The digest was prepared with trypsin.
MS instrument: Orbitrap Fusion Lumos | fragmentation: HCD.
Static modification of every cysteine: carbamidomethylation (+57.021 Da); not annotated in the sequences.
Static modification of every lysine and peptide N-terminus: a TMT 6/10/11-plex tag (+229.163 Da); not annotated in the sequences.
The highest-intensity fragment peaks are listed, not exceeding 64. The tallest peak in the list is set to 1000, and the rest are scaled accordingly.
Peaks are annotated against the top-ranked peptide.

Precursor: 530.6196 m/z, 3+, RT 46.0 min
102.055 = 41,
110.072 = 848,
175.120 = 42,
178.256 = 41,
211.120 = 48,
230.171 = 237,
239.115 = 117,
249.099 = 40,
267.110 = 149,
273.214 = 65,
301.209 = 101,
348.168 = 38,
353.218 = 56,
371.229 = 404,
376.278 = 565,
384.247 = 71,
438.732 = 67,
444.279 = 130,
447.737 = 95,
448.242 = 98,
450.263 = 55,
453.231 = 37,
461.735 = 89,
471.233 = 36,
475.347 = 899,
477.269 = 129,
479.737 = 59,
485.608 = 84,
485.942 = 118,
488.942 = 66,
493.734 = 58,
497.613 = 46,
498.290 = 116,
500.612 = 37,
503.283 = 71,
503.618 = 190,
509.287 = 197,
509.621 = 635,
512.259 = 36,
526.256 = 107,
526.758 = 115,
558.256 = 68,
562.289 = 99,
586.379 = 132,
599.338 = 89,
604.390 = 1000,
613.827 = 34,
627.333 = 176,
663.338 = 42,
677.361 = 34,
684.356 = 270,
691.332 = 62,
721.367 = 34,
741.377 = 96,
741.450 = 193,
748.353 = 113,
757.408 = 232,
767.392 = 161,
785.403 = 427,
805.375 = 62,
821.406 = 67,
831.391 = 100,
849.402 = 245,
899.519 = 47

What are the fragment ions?
y1 376.278
y2 475.347
y3 604.390
y4 741.450
y4++ 371.229
y6 899.519
y6++ 450.263
b1 301.209
b2 448.242
b3 562.289
b4 691.332
b5 748.353
b6 849.402
b7++ 493.734
b8++ 558.256
y3-H2O 586.379
b2-CH4SO 384.247
b3-CH4SO 498.290
b4-CH4SO 627.333
b5-CH4SO 684.356
b6-CH4SO 785.403
b6-H2O 831.391
a1 273.214
a4 663.338
a6 821.406
prec-CH4SO+++ 509.287
int(TH-CO) 211.120
int(TH) 239.115
int(HE-H2O) 249.099
int(HE) 267.110
imm. E 102.055
imm. H 110.072
cleaved tag 230.171

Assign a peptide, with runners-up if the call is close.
{"AM(+15.99)NEGTHEVK": "almost certain"}

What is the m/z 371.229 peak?
For m/z 371.229, the assignment is y4++: the last 4 residues (HEVK), charge 2+.

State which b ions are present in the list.
b1, b2, b3, b4, b5, b6, b7 and b8.